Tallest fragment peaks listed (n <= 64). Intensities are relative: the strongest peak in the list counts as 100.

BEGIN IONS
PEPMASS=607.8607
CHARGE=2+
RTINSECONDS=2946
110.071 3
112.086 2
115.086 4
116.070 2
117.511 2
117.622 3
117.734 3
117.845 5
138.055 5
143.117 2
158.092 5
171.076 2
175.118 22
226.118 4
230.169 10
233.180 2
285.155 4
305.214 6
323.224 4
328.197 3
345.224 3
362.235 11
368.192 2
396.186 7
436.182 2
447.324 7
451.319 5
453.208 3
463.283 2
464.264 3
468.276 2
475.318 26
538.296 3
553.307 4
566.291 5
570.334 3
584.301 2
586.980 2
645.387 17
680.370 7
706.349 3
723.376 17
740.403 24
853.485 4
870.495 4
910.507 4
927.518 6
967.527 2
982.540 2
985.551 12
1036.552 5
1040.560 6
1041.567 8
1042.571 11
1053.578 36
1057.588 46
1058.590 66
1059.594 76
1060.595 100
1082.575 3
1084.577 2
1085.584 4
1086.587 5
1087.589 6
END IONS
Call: [TMTpro]-GLP[Oxidation]GPQGLR
Match confidence: more likely than not
Alternatives: nothing close
Precursor neutral mass: 1213.707 Da
Ion assignments: 175.118 (y1), 345.224 (y3), 570.334 (y5), 740.403 (y7), 853.485 (y8), 362.235 (b1), 475.318 (b2), 645.387 (b4), 870.495 (b6), 927.518 (b7), 158.092 (y1-NH3), 328.197 (y3-NH3), 553.307 (y5-NH3), 723.376 (y7-NH3), 447.324 (a2), 396.186 (P[Oxidation]GPQ internal), 453.208 (P[Oxidation]GPQG internal), 566.291 (P[Oxidation]GPQGL internal), 112.086 (imm R-NH3), 305.214 (whole tag)

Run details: This sample is of Homo sapiens origin. The sample was digested using trypsin. Fragmentation was carried out by HCD, with Orbitrap Exploris 480 as the instrument.